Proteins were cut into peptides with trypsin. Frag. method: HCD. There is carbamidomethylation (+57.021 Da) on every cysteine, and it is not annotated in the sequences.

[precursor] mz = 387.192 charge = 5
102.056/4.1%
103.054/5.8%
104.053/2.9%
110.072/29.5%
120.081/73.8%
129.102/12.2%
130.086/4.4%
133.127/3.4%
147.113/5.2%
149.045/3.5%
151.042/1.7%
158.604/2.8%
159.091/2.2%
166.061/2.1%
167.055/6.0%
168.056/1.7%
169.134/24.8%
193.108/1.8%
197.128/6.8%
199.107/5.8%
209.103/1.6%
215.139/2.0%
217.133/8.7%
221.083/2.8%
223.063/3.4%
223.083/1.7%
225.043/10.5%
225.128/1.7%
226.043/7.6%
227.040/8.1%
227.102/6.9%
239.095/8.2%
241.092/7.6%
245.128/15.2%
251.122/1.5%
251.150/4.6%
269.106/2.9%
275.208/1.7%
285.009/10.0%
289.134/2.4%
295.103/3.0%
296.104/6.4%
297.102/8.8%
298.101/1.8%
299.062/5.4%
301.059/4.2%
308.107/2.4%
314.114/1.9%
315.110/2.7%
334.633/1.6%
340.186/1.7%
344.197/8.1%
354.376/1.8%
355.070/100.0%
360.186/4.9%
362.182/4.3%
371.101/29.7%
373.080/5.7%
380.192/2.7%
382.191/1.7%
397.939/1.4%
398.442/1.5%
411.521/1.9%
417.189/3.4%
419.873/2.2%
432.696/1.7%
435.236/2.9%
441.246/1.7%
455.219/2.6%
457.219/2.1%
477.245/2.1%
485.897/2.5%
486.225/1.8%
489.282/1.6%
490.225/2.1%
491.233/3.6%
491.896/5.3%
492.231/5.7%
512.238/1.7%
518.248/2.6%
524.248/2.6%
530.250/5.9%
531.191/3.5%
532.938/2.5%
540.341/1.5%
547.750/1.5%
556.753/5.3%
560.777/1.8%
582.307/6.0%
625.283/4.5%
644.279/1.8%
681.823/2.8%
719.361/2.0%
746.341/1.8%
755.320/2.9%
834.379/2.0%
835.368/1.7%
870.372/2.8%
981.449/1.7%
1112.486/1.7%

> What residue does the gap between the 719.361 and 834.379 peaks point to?
Observed 115.018, residue mass 115.027, matched to aspartate (D).

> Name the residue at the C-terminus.
K, that is, lysine.

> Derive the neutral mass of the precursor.
From (m/z − 1.00728) × 5 we get 1930.924 Da.

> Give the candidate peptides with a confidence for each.
- FPVPELHMFDHFCKK: 0.99

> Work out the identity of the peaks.
imm. F at 120.081; imm. H at 110.072; b2 at 245.128; y1-H2O at 129.102; a2 at 217.133; b3 at 344.197; y4 at 582.307; y12^3+ at 530.250; y8^2+ at 556.753; y1 at 147.113; y5^2+ at 360.186; y9^2+ at 625.283; y1-NH3 at 130.086; ELH-H2O internal at 362.182; imm. E at 102.056; y7^2+ at 491.233; y9^3+ at 417.189; imm. M at 104.053; y3 at 435.236; y10^2+ at 681.823; ELH internal at 380.192; PELH internal at 477.245; y5 at 719.361; y6 at 834.379; y11^2+ at 746.341; LHM internal at 382.191; y2 at 275.208; PEL internal at 340.186; y8 at 1112.486; b4 at 441.246; y7 at 981.449; y8-H2O^2+ at 547.750